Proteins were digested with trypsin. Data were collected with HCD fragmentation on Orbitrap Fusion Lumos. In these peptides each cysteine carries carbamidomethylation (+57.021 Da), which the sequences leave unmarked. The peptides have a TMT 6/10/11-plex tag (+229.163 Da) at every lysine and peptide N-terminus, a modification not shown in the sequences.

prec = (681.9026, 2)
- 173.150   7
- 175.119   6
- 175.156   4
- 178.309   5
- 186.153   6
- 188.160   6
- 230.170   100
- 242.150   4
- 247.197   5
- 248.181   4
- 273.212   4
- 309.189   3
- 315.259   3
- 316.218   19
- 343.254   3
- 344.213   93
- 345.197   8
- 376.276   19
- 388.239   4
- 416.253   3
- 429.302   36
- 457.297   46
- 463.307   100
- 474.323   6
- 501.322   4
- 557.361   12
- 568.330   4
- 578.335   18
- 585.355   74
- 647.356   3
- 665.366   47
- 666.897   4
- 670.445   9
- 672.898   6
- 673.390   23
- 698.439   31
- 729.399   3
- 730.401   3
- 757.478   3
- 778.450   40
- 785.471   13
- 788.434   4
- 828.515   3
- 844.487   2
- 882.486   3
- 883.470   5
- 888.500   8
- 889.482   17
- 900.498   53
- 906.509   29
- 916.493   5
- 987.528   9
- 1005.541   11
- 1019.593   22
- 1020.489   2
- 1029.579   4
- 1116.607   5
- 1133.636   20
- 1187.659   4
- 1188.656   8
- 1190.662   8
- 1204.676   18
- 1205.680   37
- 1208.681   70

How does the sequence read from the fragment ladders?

The uncharged mass of the precursor at m/z 681.9026 (2+) is 1361.791 Da.

y series | from C-terminus | start H2O + H+ (19.018):
y1 376.276: +357.258 = K(+229.16)
y2 463.307: +87.031 = S
y3 578.335: +115.028 = D
y4 665.366: +87.031 = S
y5 778.450: +113.084 = L/I
y6 906.509: +128.059 = Q
y7 1019.593: +113.084 = L/I
How far from the last y ion to MH+? 343.20 = N with the terminal +229.16

b ladder, starting at 1.007 for a proton, read from the N-terminus:
b1 344.213: +343.206 = N with the terminal +229.16
b2 457.297: +113.084 = L/I
b3 585.355: +128.058 = Q
b4 698.439: +113.084 = L/I
b5 785.471: +87.032 = S
b6 900.498: +115.027 = D
b7 987.528: +87.030 = S
Beyond the last b ion, up to the whole peptide (MH+, less water): 357.26 = K(+229.16)

Peptide: NIQLSDSK | calculated mass: 1361.792 Da. Note that the steps do not separate L from I.

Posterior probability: 99%
Labelled peaks:
y1 +K 376.276
y2 +S 463.307
y3 +D 578.335
y4 +S 665.366
y5 +L 778.450
y6 +Q 906.509
y7 +I 1019.593
b1 +N 344.213
b2 +I 457.297
b3 +Q 585.355
b4 +L 698.439
b5 +S 785.471
b6 +D 900.498
b7 +S 987.528
y4-H2O 647.356
y6-H2O 888.500
y6-NH3 889.482
b3-NH3 568.330
b6-H2O 882.486
b6-NH3 883.470
a1 316.218
a2 429.302
a3 557.361
a4 670.445
a5 757.478
precursor-H2O^2 672.898
precursor-NH3^2 673.390
internal IQ 242.150
whole tag 230.170